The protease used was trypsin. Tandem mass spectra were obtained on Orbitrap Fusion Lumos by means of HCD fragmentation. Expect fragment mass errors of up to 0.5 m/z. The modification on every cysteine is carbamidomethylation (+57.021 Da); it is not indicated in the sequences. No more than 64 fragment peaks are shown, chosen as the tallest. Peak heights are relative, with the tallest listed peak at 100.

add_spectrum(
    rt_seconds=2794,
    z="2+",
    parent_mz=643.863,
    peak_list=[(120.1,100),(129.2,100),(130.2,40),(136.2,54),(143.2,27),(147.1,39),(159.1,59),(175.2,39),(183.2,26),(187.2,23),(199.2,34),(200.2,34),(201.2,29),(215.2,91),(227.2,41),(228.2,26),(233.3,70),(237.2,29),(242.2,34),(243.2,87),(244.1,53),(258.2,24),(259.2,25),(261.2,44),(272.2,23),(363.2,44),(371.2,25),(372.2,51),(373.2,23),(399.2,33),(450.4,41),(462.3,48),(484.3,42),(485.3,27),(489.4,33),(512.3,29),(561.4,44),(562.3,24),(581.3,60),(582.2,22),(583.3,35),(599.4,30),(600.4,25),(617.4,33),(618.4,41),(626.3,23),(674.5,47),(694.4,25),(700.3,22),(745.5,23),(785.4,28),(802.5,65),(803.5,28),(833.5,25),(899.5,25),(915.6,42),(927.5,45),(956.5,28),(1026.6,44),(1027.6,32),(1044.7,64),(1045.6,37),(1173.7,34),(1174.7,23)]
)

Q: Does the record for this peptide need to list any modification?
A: No, none to report.

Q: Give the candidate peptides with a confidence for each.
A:
#1 IEELQLVVSEK: 0.99

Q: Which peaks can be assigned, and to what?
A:
- 129.2: y1-H2O
- 147.1: y1
- 215.2: a2
- 243.2: b2
- 258.2: y2-H2O
- 259.2: y2-NH3
- 272.2: y5-H2O^2+
- 363.2: y3
- 372.2: b3
- 462.3: y4
- 485.3: b4
- 561.4: y5
- 674.5: y6
- 785.4: y7-NH3
- 802.5: y7
- 803.5: y7 isotope
- 915.6: y8
- 1044.7: y9
- 1045.6: y9 isotope
- 1173.7: y10
- 1174.7: y10 isotope

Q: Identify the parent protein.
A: 26S proteasome regulatory subunit 8 (A0A913Y964), residues 46 to 56; the same sequence is also encoded elsewhere (other genes: 1).